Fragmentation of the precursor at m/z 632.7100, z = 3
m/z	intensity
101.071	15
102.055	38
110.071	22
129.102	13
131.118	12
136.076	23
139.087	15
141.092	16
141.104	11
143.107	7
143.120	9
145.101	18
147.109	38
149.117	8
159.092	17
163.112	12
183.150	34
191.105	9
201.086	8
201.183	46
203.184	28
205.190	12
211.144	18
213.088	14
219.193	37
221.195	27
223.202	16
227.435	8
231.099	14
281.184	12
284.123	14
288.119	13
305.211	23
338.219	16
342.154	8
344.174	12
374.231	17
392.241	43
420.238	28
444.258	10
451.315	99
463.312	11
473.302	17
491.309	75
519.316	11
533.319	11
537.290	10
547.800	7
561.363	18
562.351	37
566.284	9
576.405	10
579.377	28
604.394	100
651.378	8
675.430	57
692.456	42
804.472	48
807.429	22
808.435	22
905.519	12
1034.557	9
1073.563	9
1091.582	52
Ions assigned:
451.315 y1
579.377 y2
692.456 y3
392.241 b1
491.309 b2
604.394 b3
675.430 b4
804.472 b5
905.519 b6
1034.557 b7
1091.582 b8
561.363 y2-H2O
562.351 y2-NH3
338.219 y3-NH3^2+
473.302 b2-H2O
1073.563 b8-H2O
463.312 a2
201.086 internal AE
288.119 internal TEG
101.071 imm. Q
102.055 imm. E
305.211 tag ion
Peptide candidates:
1. (+304.21)-SVLAETEGILQK(+304.21) [99%]
Mods: an iTRAQ 8-plex tag on the N-terminus and an iTRAQ 8-plex tag on K12; Molecular formula: C70[13C]14H146N20[15N]2O26; Theoretical neutral mass: 1895.1189 Da; Cleavages seen: 11 of 11; Observed mass: 1895.108 Da

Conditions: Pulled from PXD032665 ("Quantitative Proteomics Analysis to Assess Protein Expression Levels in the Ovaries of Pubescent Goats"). Organism(s): Capra hircus. Experimental condition: strain: Anhui white goat; material: ovary; itraq mix: prepubertal and pubertal ovaries. Proteins were proteolysed with trypsin. The spectra were recorded on Q Exactive HF.